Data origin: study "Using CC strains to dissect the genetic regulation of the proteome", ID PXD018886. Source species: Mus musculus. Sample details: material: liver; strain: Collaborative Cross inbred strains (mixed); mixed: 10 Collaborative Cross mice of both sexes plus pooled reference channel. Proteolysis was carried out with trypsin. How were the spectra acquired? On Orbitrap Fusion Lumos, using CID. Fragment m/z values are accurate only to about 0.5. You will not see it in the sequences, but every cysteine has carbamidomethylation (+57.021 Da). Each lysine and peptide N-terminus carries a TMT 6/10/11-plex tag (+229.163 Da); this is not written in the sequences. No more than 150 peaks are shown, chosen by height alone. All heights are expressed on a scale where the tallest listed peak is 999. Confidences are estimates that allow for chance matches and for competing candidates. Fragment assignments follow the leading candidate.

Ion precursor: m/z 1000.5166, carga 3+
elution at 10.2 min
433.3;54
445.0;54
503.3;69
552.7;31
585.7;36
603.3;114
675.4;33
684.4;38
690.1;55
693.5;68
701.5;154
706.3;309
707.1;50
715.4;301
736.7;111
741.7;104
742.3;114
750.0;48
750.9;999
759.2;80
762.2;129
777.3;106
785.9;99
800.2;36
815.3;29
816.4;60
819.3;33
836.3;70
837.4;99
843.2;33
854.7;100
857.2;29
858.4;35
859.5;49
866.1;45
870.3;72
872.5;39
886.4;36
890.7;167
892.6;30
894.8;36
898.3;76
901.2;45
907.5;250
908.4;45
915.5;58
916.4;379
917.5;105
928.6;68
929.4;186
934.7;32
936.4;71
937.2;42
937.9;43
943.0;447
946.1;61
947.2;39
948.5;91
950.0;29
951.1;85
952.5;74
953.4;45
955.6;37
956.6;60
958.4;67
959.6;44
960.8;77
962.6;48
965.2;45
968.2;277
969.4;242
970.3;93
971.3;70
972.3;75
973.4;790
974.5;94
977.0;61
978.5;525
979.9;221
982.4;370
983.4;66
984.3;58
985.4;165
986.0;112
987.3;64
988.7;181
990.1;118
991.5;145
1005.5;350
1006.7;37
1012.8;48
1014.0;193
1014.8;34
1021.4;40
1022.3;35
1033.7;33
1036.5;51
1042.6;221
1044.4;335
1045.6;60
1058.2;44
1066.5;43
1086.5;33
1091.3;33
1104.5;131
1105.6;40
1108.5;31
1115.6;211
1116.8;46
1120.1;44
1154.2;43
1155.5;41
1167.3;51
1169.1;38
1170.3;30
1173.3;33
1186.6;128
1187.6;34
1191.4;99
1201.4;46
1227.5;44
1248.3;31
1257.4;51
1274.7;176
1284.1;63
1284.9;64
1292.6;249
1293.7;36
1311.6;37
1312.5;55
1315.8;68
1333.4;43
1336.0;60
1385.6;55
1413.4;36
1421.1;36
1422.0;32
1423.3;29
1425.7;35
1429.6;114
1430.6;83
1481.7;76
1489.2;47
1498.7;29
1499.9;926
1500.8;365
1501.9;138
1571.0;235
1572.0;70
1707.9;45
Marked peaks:
| m/z | ion |
|---|---|
| 433.3 | y2 |
| 675.4 | y4 |
| 762.2 | y5 |
| 916.4 | y7 |
| 973.4 | y8 |
| 1044.4 | y9 |
| 1115.6 | y10 |
| 1186.6 | y11 |
| 1315.8 | y12 |
| 1499.9 | y14 |
| 1571.0 | y15 |
| 785.9 | y15++ |
| 1707.9 | y16 |
| 854.7 | y16++ |
| 948.5 | y18++ |
| 603.3 | b4 |
| 777.3 | b6 |
| 890.7 | b7 |
| 1005.5 | b8 |
| 1104.5 | b9 |
| 1191.4 | b10 |
| 1292.6 | b11 |
| 1429.6 | b12 |
| 715.4 | b12++ |
| 907.5 | b16++ |
| 943.0 | b17++ |
| 978.5 | b18++ |
| 1014.0 | b19++ |
| 1042.6 | b20++ |
| 759.2 | b6-H2O |
| 1274.7 | b11-H2O |
| 917.5 | y7 iso1 |
| 974.5 | y8 iso1 |
| 1045.6 | y9 iso1 |
| 1105.6 | b9 iso1 |
| 1116.8 | y10 iso1 |
| 1187.6 | y11 iso1 |
| 1293.7 | b11 iso1 |
| 1430.6 | b12 iso1 |
| 1572.0 | y15 iso1 |
ID: SQSASSIDVSTHAPSEAAAGPGSELGK
Chance of being right: 99%
PTMs: only the fixed ones
Elemental formula: C120[13C]8H209N33[15N]2O47
Precursor mass error: +1.0 ppm
Explained intensity: 47%
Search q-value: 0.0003
Protein match: Phosphatidylinositide phosphatase SAC2 (Inpp5f, Q8CDA1)
Observed mass: 2998.528 Da